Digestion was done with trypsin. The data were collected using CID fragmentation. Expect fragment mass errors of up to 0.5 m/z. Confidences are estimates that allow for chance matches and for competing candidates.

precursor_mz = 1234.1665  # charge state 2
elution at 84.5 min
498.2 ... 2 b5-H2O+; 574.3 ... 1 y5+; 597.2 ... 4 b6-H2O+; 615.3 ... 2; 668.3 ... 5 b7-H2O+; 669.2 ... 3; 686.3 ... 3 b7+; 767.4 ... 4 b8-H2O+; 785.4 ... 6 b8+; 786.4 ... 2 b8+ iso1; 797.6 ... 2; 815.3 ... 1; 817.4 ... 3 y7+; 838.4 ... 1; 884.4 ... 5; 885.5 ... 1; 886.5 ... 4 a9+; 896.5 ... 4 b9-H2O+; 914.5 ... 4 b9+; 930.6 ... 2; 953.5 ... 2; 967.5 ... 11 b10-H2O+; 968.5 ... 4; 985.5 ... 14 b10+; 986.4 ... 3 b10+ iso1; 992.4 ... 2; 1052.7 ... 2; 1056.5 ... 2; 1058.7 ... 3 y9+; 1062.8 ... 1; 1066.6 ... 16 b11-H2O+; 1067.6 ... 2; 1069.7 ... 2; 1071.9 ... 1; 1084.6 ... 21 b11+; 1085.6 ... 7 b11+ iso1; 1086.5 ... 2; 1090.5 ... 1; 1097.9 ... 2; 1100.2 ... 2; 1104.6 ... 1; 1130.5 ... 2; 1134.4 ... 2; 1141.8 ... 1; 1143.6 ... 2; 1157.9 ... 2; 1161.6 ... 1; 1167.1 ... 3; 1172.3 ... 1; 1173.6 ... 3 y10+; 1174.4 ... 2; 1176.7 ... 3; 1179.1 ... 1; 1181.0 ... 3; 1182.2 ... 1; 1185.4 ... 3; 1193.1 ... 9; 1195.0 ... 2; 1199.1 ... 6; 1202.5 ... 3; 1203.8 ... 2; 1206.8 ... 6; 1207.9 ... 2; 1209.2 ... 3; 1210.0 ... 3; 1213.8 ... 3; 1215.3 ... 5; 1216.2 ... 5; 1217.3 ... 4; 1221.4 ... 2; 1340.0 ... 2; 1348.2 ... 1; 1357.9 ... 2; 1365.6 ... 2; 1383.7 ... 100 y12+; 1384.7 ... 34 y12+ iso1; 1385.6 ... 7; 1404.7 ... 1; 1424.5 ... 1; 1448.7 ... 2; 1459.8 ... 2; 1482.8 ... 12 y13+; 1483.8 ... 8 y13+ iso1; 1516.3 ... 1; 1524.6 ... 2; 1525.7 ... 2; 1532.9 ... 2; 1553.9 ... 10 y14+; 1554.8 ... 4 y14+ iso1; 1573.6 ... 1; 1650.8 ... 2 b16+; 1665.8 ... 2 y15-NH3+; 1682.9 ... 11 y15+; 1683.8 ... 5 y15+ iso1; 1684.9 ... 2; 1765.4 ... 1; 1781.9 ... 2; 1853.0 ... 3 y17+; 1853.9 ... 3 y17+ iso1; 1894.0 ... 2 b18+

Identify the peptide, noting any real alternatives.
SITDVVAVEAVPLDQIDQSLVQK 99%

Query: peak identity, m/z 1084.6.
Assignment for m/z 1084.6: b11+, i.e. the first 11 residues (SITDVVAVEAV), charge 1+.

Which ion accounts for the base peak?
The ion y12+ gives the peak at m/z 1383.7; it corresponds to the last 12 residues (PLDQIDQSLVQK), charge 1+.

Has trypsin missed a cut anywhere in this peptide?
No site was missed.

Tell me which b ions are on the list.
b7, b8, b9, b10, b11, b16 and b18.